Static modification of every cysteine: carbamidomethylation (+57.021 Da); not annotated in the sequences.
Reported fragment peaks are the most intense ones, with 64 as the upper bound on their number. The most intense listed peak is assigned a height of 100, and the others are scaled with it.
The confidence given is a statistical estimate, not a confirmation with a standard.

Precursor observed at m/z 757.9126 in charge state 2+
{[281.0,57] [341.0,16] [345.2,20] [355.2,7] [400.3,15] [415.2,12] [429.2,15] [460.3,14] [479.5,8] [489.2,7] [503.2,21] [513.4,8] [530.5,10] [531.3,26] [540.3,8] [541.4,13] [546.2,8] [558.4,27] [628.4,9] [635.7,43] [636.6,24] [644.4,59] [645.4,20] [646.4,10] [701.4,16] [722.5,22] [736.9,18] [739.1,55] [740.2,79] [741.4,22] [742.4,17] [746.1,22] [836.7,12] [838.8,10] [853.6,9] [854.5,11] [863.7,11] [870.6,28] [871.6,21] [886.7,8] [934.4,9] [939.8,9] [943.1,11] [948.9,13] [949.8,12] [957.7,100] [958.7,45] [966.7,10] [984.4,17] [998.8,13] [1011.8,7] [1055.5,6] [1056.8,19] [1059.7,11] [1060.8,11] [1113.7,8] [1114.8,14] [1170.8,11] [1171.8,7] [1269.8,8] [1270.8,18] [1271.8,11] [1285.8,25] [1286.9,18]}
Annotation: y4 at 460.3, y5 at 531.3, y6 at 644.4, y8 at 870.6, y9 at 957.7, y9++ at 479.5, y10 at 1056.8, y11 at 1170.8, y12 at 1285.8, b5 at 558.4, b6 at 645.4, y5-H2O at 513.4, b5-H2O at 540.3, b5-NH3 at 541.4, b6-NH3 at 628.4, b8-NH3 at 854.5, b9-H2O at 966.7, b3 or y3 at 345.2, b6 iso1 at 646.4, y9 iso1 at 958.7, y11 iso1 at 1171.8, y12 iso1 at 1286.9
Assignment: TQDNVSIIIADLGR - 99%
Mods: none; Chemical formula: C64H111N19O23; Theoretical neutral mass: 1513.8100 Da; Precursor error: +0.4 ppm; Bonds covered: 8 of 13; Order taken from the database: T1-Q2, D11-R14

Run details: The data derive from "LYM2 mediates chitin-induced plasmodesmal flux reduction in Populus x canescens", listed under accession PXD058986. The sample material stems from Populus tremula x Populus alba. Sample details: strain: INRA 717-1B4; material: leaf; extract: chitin bead affinity pull-down, SDS-PAGE gel slice in-gel tryptic digest. Protein digestion was performed with trypsin. Note that the instrument was LTQ Orbitrap Velos. MS2 resolution: low (0.5 m/z tolerance).